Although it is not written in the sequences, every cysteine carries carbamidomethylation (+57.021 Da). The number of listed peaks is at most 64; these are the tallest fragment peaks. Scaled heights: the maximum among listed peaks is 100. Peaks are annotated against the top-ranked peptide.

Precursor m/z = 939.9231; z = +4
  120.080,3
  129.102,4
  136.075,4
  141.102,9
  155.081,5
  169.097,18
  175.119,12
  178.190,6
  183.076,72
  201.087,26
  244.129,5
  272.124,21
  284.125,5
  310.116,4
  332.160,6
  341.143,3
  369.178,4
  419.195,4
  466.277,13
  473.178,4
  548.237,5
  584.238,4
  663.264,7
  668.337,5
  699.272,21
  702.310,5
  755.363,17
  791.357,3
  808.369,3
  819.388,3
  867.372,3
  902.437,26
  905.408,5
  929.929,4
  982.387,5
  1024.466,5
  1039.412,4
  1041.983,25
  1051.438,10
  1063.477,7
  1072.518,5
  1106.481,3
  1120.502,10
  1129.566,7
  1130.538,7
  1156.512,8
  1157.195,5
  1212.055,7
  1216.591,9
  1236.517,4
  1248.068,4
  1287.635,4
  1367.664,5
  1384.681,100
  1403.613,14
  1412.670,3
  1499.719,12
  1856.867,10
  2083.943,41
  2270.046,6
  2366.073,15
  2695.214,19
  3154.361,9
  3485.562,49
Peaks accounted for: y1 +R (175.119), y3 +YK (466.277), y5 +SD (668.337), y6 +S (755.363), y7 +F (902.437), y10 +GGI (1129.566), y11 +S (1216.591), y12 +A (1287.635), y13 +P (1384.681), y14 +D (1499.719), y17 +YGH (1856.867), y19++ +PE (1041.983), y22 +PGE (2366.073), y23++ +G (1212.055), y23+++ (808.369), y27 (2695.214), y31 (3154.361), y34 +PAY (3485.562), b2 +(+42.01)-SA (201.087), b3 +A (272.124), b4 +P (369.178), y13-NH3 (1367.664), b2-H2O (183.076), a3 (244.129), internal AP-CO (141.102), internal GP (155.081), internal AP (169.097), internal PGE (284.125), internal GHD (310.116), internal PAY (332.160), internal PAYS (419.195), internal YGHD (473.178), internal PAYSE (548.237), internal PAYSED (663.264), internal PEYGHD (699.272), imm(F) (120.080), imm(Y) (136.075)
Possible sequences:
1) (+42.01)-SAAPAYSEDKGGSAGPGEPEYGHDPASGGIFSSDYKR	0.99
Elemental formula: C162H234N44O60
Precursor mass error: +0.6 ppm
Order not shown by the fragments: S1-A2, A5-Y6, S7-K10, G11-A14, P16-E18, P19-E20, Y21-H23, G28-I30, S33-D34, Y35-K36

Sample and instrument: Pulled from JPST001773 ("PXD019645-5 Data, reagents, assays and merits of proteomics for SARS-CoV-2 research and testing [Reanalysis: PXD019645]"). Proteins were subjected to digestion with trypsin. Data acquired on Orbitrap Fusion Lumos.